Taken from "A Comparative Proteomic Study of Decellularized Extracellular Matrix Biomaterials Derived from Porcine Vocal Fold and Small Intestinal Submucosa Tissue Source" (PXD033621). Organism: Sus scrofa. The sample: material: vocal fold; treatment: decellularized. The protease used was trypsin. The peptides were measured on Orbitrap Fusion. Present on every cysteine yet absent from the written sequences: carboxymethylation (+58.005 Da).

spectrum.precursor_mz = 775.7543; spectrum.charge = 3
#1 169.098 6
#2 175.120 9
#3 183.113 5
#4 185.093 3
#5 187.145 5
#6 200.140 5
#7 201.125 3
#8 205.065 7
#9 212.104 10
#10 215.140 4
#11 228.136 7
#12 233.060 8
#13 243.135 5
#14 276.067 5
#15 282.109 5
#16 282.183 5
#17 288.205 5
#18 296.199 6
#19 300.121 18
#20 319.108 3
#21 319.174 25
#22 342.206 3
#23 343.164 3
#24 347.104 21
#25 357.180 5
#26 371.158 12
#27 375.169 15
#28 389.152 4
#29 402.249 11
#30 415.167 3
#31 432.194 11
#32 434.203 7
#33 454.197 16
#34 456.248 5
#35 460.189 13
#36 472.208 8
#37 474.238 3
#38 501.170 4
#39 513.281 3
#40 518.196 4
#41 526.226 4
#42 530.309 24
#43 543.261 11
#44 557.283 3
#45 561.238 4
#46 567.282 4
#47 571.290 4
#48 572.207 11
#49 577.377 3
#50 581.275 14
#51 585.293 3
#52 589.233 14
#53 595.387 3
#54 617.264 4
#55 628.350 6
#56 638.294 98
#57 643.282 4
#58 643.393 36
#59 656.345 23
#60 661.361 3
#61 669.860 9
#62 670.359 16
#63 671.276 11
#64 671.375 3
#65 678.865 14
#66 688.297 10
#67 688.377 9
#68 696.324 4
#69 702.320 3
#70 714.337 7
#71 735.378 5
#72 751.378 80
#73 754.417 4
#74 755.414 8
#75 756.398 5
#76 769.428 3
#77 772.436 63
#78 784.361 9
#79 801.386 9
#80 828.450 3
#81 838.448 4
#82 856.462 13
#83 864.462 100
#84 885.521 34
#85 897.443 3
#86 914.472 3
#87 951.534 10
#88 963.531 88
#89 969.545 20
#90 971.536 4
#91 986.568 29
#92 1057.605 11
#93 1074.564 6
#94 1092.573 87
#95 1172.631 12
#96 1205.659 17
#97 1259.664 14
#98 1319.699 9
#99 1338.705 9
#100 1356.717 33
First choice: VTLPNYPAIPSDATLEIQNLR (prob. 0.99)
Mods: none
Chemical formula: C104H169N27O33
Calculated monoisotopic mass: 2324.2376 Da
Cleavages seen: 15 of 20
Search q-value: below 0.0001
Assigned peaks:
m/z 175.120: y1
m/z 183.113: b2-H2O
m/z 201.125: b2
m/z 282.109: PSD-H2O internal
m/z 282.183: PAI internal
m/z 288.205: y2
m/z 296.199: b3-H2O
m/z 300.121: PSD internal
m/z 371.158: PSDA internal
m/z 375.169: PNY internal
m/z 402.249: y3
m/z 472.208: PSDAT internal
m/z 513.281: y4-NH3
m/z 530.309: y4
m/z 543.261: PNYPA internal
m/z 585.293: PSDATL internal
m/z 643.393: y5
m/z 656.345: PNYPAI internal
m/z 669.860: y12-H2O^2
m/z 670.359: b6-H2O
m/z 678.865: y12^2
m/z 688.377: b6
m/z 755.414: y6-NH3
m/z 772.436: y6
m/z 838.448: b8-H2O
m/z 856.462: b8
m/z 885.521: y7
m/z 951.534: b9-H2O
m/z 969.545: b9
m/z 986.568: y8
m/z 1057.605: y9
m/z 1172.631: y10
m/z 1259.664: y11
m/z 1338.705: y12-H2O
m/z 1356.717: y12
Probable co-eluting peptide: ACNLEVILGFDGSR (2+, m/z 776.38): b2 233.060, y3 319.174, b3 347.104, y4 434.203, b4 460.189, y5 581.275, b5 589.233, y6 638.294, b6 688.297, y7 751.378, b7 801.386, y8 864.462, b8 914.472, y9 963.531, y10 1092.573, y11 1205.659, y12 1319.699